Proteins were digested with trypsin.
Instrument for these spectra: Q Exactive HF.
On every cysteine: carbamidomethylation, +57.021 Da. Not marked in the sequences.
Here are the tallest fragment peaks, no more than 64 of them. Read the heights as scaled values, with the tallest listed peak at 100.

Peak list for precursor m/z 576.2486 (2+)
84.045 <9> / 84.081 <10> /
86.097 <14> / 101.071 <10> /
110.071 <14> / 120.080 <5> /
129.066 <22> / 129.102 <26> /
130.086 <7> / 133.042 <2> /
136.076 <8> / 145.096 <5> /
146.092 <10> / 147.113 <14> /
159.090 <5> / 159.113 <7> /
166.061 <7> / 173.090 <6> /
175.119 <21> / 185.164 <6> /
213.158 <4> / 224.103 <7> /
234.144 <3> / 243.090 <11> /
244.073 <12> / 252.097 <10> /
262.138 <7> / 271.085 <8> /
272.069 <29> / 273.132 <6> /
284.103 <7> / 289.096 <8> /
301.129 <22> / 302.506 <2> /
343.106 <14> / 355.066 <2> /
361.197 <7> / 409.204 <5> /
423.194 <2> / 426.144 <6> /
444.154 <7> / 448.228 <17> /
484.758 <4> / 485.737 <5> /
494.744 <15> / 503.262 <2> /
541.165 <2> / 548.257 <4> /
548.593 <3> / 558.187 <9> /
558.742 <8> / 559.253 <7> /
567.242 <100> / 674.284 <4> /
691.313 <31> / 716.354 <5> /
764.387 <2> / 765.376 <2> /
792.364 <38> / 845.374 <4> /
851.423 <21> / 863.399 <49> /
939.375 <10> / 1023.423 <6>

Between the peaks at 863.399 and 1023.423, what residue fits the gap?
The peaks are 160.024 apart, matching cysteine (C) with carbamidomethylation with residue mass 160.031.

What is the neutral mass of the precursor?
It comes to 1150.483 Da, via (m/z − 1.00728) × 2.

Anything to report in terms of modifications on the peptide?
No.

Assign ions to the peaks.
567.242 is precursor-H2O++, 863.399 is y7+, 792.364 is y6+, 691.313 is y5+, 272.069 is b2-NH3+, 175.119 is y1+, 448.228 is y3+, 343.106 is b3-NH3+, 101.071 is a1+, 84.045 is imm. Q-NH3, 289.096 is b2+, 271.085 is b2-H2O+, 361.197 is y2+, 444.154 is b4-NH3+, 1023.423 is y8+, 173.090 is internal AT, 159.090 is imm. W, 145.096 is internal AT-CO, 674.284 is y5-NH3+, 423.194 is y7-H2O++, 133.042 is imm. C(cam)

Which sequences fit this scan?
1) QCATDQSWR - very high

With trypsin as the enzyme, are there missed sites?
None present.

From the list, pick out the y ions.
y1, y2, y3, y5, y6, y7 and y8.

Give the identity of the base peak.
m/z 567.242 corresponds to precursor-H2O++, i.e. the whole peptide after loss of water.

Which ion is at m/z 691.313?
The peak at m/z 691.313 comes from y5+, that is, the last 5 residues (DQSWR), charge 1+.